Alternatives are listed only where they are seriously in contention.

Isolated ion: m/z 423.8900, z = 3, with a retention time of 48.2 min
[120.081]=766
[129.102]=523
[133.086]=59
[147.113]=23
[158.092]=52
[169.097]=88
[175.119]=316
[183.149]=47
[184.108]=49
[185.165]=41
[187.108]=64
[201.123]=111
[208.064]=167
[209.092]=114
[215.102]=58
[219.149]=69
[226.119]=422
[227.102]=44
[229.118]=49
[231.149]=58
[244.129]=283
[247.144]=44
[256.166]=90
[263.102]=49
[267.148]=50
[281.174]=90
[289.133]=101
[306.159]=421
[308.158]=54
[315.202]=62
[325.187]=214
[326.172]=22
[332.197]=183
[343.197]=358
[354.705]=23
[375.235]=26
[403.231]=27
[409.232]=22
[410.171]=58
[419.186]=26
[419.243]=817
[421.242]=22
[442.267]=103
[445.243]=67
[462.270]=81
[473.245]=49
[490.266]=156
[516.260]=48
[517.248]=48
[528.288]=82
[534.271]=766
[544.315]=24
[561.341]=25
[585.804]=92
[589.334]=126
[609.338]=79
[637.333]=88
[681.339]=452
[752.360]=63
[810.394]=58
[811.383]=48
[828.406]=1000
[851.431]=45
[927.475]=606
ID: VDKVFFDLMR
Match confidence: good
Runners-up: none
Theoretical neutral mass: 1268.6587 Da | Error: -8.3 ppm | Explained intensity: 74% | Cleavages seen: 9 of 9 | Measured neutral mass: 1268.648 Da | Order taken from the database: none
What each peak is: 120.081 -> imm(F) | 158.092 -> y1-NH3 | 175.119 -> y1 | 187.108 -> a2 | 201.123 -> DL-CO internal | 215.102 -> b2 | 219.149 -> VF-CO internal | 229.118 -> DL internal | 244.129 -> DK internal | 247.144 -> VF internal | 263.102 -> FD internal | 289.133 -> y2-NH3 | 306.159 -> y2 | 315.202 -> a3 | 325.187 -> b3-H2O | 326.172 -> b3-NH3 | 343.197 -> b3 | 410.171 -> FFD internal | 419.243 -> y3 | 442.267 -> b4 | 490.266 -> DKVF internal | 516.260 -> y4-H2O | 517.248 -> y4-NH3 | 528.288 -> y8++ | 534.271 -> y4 | 561.341 -> a5 | 585.804 -> y9++ | 589.334 -> b5 | 681.339 -> y5 | 810.394 -> y6-H2O | 811.383 -> y6-NH3 | 828.406 -> y6 | 851.431 -> b7 | 927.475 -> y7

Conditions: Sample origin: Homo sapiens. The fragmentation method was HCD.